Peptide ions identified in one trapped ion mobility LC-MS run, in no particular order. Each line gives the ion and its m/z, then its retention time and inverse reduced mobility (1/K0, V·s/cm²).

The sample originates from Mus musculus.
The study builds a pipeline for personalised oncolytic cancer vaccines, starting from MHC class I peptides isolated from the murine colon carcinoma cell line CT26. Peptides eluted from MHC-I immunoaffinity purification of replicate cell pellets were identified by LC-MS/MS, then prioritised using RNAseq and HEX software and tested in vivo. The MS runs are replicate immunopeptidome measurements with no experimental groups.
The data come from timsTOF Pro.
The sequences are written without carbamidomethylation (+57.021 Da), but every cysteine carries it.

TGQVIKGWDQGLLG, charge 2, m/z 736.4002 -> 1/K0 1.021, RT 23.1 min
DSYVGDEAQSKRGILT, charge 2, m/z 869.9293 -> 1/K0 1.128, RT 15.5 min
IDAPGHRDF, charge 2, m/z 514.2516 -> 1/K0 0.874, RT 15.0 min
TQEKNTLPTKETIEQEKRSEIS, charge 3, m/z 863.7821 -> 1/K0 1.008, RT 12.2 min
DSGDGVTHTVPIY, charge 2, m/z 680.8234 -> 1/K0 0.967, RT 19.8 min
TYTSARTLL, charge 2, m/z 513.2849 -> 1/K0 0.883, RT 15.7 min
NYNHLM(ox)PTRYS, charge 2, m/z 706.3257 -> 1/K0 0.999, RT 11.0 min
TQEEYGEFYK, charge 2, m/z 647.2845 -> 1/K0 0.965, RT 15.1 min
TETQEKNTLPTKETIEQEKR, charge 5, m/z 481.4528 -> 1/K0 0.835, RT 10.6 min
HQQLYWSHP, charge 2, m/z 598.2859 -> 1/K0 0.958, RT 13.5 min
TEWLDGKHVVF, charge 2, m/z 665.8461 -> 1/K0 0.970, RT 21.1 min
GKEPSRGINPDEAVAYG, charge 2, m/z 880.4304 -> 1/K0 1.129, RT 14.2 min
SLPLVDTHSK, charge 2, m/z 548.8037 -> 1/K0 0.926, RT 13.1 min
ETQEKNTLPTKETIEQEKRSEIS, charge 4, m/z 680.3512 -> 1/K0 0.945, RT 12.6 min
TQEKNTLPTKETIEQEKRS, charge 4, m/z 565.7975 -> 1/K0 0.876, RT 10.2 min
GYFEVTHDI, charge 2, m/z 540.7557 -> 1/K0 0.890, RT 20.2 min
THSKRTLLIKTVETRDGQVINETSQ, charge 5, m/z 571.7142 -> 1/K0 0.950, RT 16.8 min
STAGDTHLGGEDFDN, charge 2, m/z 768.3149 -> 1/K0 1.023, RT 15.3 min
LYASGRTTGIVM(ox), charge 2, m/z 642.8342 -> 1/K0 0.963, RT 14.3 min
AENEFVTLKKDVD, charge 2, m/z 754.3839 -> 1/K0 1.050, RT 15.5 min
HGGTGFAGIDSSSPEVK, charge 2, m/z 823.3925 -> 1/K0 1.087, RT 14.6 min
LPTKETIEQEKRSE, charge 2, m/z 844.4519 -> 1/K0 1.109, RT 10.8 min
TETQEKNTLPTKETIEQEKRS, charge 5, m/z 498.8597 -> 1/K0 0.848, RT 10.6 min
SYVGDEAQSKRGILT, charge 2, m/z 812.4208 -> 1/K0 1.106, RT 14.0 min
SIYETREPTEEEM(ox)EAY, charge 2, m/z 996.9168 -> 1/K0 1.146, RT 16.5 min
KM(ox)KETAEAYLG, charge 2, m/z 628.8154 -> 1/K0 0.947, RT 10.7 min
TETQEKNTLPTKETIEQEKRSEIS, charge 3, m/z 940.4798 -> 1/K0 1.042, RT 12.6 min
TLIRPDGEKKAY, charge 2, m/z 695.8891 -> 1/K0 1.024, RT 10.4 min
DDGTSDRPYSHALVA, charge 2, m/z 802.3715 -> 1/K0 1.053, RT 16.2 min
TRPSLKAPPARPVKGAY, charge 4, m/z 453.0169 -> 1/K0 0.872, RT 11.0 min
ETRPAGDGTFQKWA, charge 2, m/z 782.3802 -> 1/K0 1.055, RT 14.7 min
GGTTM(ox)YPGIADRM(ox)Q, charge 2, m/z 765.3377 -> 1/K0 1.056, RT 13.3 min
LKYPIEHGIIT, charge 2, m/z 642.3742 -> 1/K0 1.002, RT 16.6 min
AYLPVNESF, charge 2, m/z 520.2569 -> 1/K0 0.868, RT 24.1 min
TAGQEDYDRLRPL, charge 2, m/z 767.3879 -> 1/K0 1.078, RT 15.9 min
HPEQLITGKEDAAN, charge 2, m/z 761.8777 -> 1/K0 1.027, RT 11.4 min
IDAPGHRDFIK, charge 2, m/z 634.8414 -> 1/K0 0.984, RT 14.7 min
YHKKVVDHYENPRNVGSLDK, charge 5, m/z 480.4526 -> 1/K0 0.808, RT 9.9 min
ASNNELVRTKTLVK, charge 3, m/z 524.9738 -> 1/K0 0.820, RT 11.1 min
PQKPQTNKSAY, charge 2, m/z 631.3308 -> 1/K0 0.944, RT 9.8 min
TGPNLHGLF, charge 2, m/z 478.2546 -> 1/K0 0.844, RT 21.1 min
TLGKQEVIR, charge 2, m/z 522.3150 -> 1/K0 0.912, RT 9.9 min
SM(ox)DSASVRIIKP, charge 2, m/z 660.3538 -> 1/K0 1.002, RT 13.3 min
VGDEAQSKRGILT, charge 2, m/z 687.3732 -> 1/K0 1.007, RT 12.7 min
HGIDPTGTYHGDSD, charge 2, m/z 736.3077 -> 1/K0 0.989, RT 12.1 min
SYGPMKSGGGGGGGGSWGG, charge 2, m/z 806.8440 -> 1/K0 1.032, RT 13.8 min
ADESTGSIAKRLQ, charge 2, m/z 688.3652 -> 1/K0 1.037, RT 12.1 min
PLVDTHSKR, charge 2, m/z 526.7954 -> 1/K0 0.912, RT 11.0 min
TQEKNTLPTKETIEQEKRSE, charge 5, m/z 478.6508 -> 1/K0 0.831, RT 10.5 min
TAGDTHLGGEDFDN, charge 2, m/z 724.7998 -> 1/K0 0.994, RT 15.2 min
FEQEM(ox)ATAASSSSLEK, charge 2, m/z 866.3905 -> 1/K0 1.132, RT 13.0 min
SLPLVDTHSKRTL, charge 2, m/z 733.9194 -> 1/K0 1.067, RT 14.2 min
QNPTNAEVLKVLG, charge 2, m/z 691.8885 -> 1/K0 1.008, RT 21.1 min